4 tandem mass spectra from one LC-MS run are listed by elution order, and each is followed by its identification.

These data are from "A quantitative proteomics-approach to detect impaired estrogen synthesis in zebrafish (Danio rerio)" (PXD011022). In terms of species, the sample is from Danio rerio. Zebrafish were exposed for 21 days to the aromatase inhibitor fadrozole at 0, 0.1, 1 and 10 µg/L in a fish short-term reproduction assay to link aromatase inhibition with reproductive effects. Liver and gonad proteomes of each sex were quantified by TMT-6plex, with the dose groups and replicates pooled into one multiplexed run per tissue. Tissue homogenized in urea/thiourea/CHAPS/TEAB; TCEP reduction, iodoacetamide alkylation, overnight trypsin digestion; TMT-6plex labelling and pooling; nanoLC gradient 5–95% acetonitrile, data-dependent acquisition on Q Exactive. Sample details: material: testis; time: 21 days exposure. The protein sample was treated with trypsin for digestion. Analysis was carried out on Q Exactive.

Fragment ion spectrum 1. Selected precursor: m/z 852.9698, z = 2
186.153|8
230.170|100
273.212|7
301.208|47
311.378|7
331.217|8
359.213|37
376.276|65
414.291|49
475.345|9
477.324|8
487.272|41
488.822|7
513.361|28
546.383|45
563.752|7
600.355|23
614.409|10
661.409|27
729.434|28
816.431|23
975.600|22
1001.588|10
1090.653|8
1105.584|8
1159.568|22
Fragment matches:
376.276: y1 +K[+229.1629]
475.345: y2 +V
546.383: y3 +A
661.409: y4 +D
359.213: b1 +[+229.1629]-E
487.272: b2 +Q
600.355: b3 +I
816.431: b5 +SE
1159.568: b8 +IDD
331.217: a1
230.170: intact tag
Peptide matches:
* [+229.1629]-EQISEIDDAVK[+229.1629] | confident
PTMs: a TMT 6/10/11-plex tag on the N-terminus and a TMT 6/10/11-plex tag on K11
Calculated monoisotopic mass: 1703.9347 Da
Bonds covered: 8 of 10
Residues whose order the peaks leave open: S4-E5, I6-D7

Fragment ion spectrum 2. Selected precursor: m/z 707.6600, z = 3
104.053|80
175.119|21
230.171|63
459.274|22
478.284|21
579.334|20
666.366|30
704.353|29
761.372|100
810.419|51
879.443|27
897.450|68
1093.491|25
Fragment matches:
175.119: y1 +R
704.353: y8
761.372: y9 +G
1093.491: y13
478.284: b2 +[+229.1629]-TF
579.334: b3 +T
666.366: b4 +S
810.419: b6 +SG
897.450: b7 +S
879.443: b7-H2O
104.053: M immonium
230.171: intact tag
Peptide matches:
* [+229.1629]-TFTSSGSMSGGMGGGMGGGIR | confident
PTMs: a TMT 6/10/11-plex tag on the N-terminus
Calculated monoisotopic mass: 2119.9652 Da
Bonds covered: 9 of 20
Residues whose order the peaks leave open: T1-F2, S5-G6, S9-M12, G14-I20

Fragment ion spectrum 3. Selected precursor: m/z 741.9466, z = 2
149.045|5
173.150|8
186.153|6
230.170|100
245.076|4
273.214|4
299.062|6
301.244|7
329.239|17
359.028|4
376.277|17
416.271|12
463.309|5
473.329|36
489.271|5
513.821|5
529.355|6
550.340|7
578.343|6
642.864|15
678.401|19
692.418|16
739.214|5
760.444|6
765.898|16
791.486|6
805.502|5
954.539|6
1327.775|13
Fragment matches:
376.277: y1 +K[+229.1629]
463.309: y2 +S
550.340: y3 +S
678.401: y4 +Q
791.486: y5 +I
954.539: y6 +Y
329.239: b1 +[+229.1629]-V
416.271: b2 +S
529.355: b3 +L
692.418: b4 +Y
805.502: b5 +I
301.244: a1
230.170: intact tag
Peptide matches:
* [+229.1629]-VSLYIQSSK[+229.1629] | confident
PTMs: a TMT 6/10/11-plex tag on the N-terminus and a TMT 6/10/11-plex tag on K9
Calculated monoisotopic mass: 1481.8859 Da
Bonds covered: 8 of 8
Residues whose order the peaks leave open: none

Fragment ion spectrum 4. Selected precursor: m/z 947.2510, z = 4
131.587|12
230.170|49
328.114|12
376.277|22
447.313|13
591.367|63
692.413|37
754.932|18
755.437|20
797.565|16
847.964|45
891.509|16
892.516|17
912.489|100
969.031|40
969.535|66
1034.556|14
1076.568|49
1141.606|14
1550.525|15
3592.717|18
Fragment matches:
376.277: y1 +K[+229.1629]
447.313: y2 +A
591.367: y4 +GS
692.413: y5 +T
891.509: y7 +AQ
797.565: b3 +[+229.1629]-LPK[+229.1629]
754.932: b9++
847.964: b11++ +AD
912.489: b12++ +E
969.031: b13++ +L
1034.556: b14++ +M
1141.606: b16++ +TL
1076.568: b15-NH3++
755.437: K[+229.1629]PWN internal
230.170: intact tag
892.516: y7 isotope
969.535: b13++ isotope
Peptide matches:
* [+229.1629]-LPK[+229.1629]PWNQADADELMTLAEEVNAAQTGSAK[+229.1629] | fairly confident
PTMs: a TMT 6/10/11-plex tag on the N-terminus, a TMT 6/10/11-plex tag on K3 and a TMT 6/10/11-plex tag on K29
Calculated monoisotopic mass: 3784.9914 Da
Bonds covered: 12 of 28
Residues whose order the peaks leave open: L1-K3, P4-D9, A10-D11, T15-L16, A17-A22, A23-Q24, G26-S27